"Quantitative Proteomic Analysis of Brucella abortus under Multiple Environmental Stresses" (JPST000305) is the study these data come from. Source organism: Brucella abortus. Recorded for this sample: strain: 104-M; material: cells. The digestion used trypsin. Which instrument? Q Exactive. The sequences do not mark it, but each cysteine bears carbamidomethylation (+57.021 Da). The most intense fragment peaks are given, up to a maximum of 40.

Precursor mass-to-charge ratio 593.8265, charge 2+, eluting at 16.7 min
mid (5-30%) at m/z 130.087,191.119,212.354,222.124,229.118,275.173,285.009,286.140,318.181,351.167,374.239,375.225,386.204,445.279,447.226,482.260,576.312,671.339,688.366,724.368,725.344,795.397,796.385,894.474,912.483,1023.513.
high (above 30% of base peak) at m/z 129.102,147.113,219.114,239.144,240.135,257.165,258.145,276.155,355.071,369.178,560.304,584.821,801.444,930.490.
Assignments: y1-H2O at 129.102; y1-NH3 at 130.087; y1 at 147.113; b2-NH3 at 240.135; b2 at 257.165; y2-NH3 at 258.145; y2 at 275.173; int DAV at 286.140; b3-NH3 at 369.178; y3 at 374.239; b3 at 386.204; y4 at 445.279; b4-NH3 at 482.260; y5 at 560.304; precursor-H2O^2 at 584.821; y6-NH3 at 671.339; y6 at 688.366; b6-H2O at 724.368; b6-NH3 at 725.344; b7-H2O at 795.397; b7-NH3 at 796.385; y7 at 801.444; b8-H2O at 894.474; b8 at 912.483; y8 at 930.490; b9-NH3 at 1023.513
Putative peptide: QKELQDAVQK (prob. 0.99)
Formula: C50H87N15O18
Share of listed intensity explained: 71%
From protein: Invasion associated locus B family protein (BruAb2_0649, Q577X4)
Protein positions: 175-184
Taxon: Brucella abortus
Stretches of unproven order: Q1-K2